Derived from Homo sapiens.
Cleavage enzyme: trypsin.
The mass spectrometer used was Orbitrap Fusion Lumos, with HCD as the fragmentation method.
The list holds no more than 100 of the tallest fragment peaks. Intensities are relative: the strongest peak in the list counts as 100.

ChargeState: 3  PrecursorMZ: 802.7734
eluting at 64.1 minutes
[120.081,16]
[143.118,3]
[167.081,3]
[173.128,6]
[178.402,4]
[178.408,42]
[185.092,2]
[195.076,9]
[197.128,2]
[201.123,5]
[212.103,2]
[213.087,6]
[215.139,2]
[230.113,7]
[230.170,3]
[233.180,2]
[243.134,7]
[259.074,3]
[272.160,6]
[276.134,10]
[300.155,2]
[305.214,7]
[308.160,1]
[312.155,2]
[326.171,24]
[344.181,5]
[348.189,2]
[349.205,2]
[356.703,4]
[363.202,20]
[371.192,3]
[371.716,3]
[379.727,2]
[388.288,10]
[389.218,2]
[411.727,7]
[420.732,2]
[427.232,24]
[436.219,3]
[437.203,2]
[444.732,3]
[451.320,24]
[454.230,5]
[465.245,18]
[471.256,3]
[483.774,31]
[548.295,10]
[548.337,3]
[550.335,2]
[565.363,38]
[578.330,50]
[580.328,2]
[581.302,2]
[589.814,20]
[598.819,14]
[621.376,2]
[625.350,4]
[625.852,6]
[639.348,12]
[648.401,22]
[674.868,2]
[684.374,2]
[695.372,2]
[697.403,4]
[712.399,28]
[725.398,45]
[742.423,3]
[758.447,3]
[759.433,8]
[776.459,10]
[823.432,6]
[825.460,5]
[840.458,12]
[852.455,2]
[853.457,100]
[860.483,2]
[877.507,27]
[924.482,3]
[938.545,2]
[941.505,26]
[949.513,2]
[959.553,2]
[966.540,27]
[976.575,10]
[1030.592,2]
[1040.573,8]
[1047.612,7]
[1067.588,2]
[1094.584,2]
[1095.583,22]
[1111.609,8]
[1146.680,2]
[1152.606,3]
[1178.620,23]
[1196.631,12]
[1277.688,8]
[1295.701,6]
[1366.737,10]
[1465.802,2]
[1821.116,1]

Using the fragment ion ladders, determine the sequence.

Precursor m/z 802.7734 at 3+ works out to 2405.298 Da neutral mass.

Start at 19.018 (water plus a proton) and follow the y series from the C-terminus:
y1 451.320: +432.302 = K(+304.21)
y2 565.363: +114.043 = N
y3 712.399: +147.036 = M(+15.99)
y4 840.458: +128.059 = Q
y5 941.505: +101.047 = T
y6 1040.573: +99.068 = V
y7 1111.609: +71.036 = A
From the last y ion to the intact peptide (MH+): 1294.70 = an unread stretch

From a start of one proton (1.007), the b ions read from the N-terminal end:
b1 465.245: +464.238 = C(+57.02) with the terminal +304.21
b2 578.330: +113.085 = L/I
b3 725.398: +147.068 = F
b4 853.457: +128.059 = Q
b5 966.540: +113.083 = L/I
b6 1095.583: +129.043 = E
b7 1196.631: +101.048 = T
b8 1295.701: +99.070 = V
b9 1366.737: +71.036 = A
b10 1465.802: +99.065 = V

The peptide in the match is [TMTpro]-C[Carbamidomethyl]LFQLETVAVTQM[Oxidation]NK[TMTpro], at 2405.294 Da by calculation. The mass differences alone cannot distinguish L from I.

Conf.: almost certain
What each peak is: 451.320 y1+; 565.363 y2+; 712.399 y3+; 356.703 y3++; 840.458 y4+; 420.732 y4++; 941.505 y5+; 471.256 y5++; 1040.573 y6+; 1111.609 y7+; 465.245 b1+; 578.330 b2+; 725.398 b3+; 853.457 b4+; 966.540 b5+; 1095.583 b6+; 1196.631 b7+; 1295.701 b8+; 1366.737 b9+; 1465.802 b10+; 548.337 y2-NH3+; 648.401 y3-CH4SO+; 695.372 y3-NH3+; 348.189 y3-NH3++; 776.459 y4-CH4SO+; 823.432 y4-NH3+; 877.507 y5-CH4SO+; 924.482 y5-NH3+; 976.575 y6-CH4SO+; 1047.612 y7-CH4SO+; 1094.584 y7-NH3+; 1146.680 y8-CH4SO+; 949.513 b5-NH3+; 1178.620 b7-H2O+; 1277.688 b8-H2O+; 550.335 a2+; 697.403 a3+; 825.460 a4+; 938.545 a5+; 1067.588 a6+; 173.128 int. TV-CO; 201.123 int. TV; 212.103 int. TQ-H2O; 215.139 int. LE-CO; 230.113 int. TQ; 243.134 int. LE; 272.160 int. TVA; 276.134 int. FQ; 326.171 int. LET-H2O; 344.181 int. LET; 371.192 int. QLE; 389.218 int. LFQ; 120.081 immonium F; 305.214 cleaved tag